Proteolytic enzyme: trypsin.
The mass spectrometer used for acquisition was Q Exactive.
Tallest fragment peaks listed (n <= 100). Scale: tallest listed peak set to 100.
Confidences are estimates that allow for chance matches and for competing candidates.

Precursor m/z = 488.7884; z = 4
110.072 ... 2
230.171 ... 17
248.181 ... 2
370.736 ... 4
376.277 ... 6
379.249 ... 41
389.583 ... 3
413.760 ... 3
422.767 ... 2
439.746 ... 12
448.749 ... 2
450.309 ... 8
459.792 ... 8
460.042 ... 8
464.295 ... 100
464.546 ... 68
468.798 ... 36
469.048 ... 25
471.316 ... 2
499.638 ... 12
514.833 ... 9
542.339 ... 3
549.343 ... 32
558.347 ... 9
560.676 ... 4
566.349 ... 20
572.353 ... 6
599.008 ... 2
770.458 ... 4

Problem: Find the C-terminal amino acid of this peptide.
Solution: K, that is, lysine.

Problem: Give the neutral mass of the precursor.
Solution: 1951.124 Da [(m/z − 1.00728) × 4].

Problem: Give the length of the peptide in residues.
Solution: Its length is 10 residues.

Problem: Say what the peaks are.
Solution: 230.17 tag ion, 370.74 y4-NH3++, 376.28 y1, 379.25 y4++, 413.76 y5-H3PO4++, 450.31 b4++, 464.30 prec-H3PO4++++, 464.55 prec-H3PO4++++ M+1, 471.32 b2, 514.83 b5++, 549.34 b6-H3PO4++, 558.35 int. AK[TMT6plex]E

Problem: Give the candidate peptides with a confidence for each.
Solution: [TMT6plex]-LQAK[TMT6plex]ES[Phospho]PQRK[TMT6plex] (confidence 0.99)

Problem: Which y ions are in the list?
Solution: y1 and y4.

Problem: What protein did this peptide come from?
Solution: WD repeat-containing protein 43 (WDR43, Q15061), residues 72 to 81.

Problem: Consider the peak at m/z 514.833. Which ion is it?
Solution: Peak at m/z 514.833, assigned b5++: the first 5 residues (LQAKE), charge 2+.

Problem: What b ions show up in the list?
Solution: b2, b4 and b5.